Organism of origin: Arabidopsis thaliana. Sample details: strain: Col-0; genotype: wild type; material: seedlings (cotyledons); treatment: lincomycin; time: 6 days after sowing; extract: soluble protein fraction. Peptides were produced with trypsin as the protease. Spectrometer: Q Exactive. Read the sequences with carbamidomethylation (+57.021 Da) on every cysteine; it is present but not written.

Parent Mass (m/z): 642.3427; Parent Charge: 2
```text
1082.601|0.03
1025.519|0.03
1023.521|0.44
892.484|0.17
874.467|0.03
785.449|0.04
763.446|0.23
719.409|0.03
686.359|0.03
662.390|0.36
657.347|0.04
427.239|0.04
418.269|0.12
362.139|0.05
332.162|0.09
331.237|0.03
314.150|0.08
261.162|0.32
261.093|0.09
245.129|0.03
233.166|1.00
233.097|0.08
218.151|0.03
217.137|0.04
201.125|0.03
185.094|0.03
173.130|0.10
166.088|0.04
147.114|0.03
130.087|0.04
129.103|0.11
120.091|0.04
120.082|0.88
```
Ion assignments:
m/z 147.114: y1+
m/z 218.151: y2+
m/z 331.237: y3+
m/z 418.269: y4+
m/z 662.390: y6+
m/z 763.446: y7+
m/z 892.484: y8+
m/z 1023.521: y9+
m/z 261.162: b2+
m/z 129.103: y1-H2O+
m/z 130.087: y1-NH3+
m/z 201.125: y2-NH3+
m/z 874.467: y8-H2O+
m/z 233.166: a2+
m/z 217.137: internal PF-CO
m/z 233.097: internal ME-CO
m/z 245.129: internal PF
m/z 261.093: internal ME
m/z 314.150: internal PFS-H2O
m/z 332.162: internal PFS
m/z 362.139: internal MET
m/z 120.082: immonium F
Call: FIMETPFSLAK [99%]
Elemental formula: C61H94N12O16S | Theoretical neutral mass: 1282.6631 Da | Precursor error: +6.0 ppm | Intensity explained: 91% | Backbone bonds with an ion: 8 of 10 | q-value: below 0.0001 | Measured neutral mass: 1282.671 Da | Order not shown by the fragments: F1-I2, P6-F7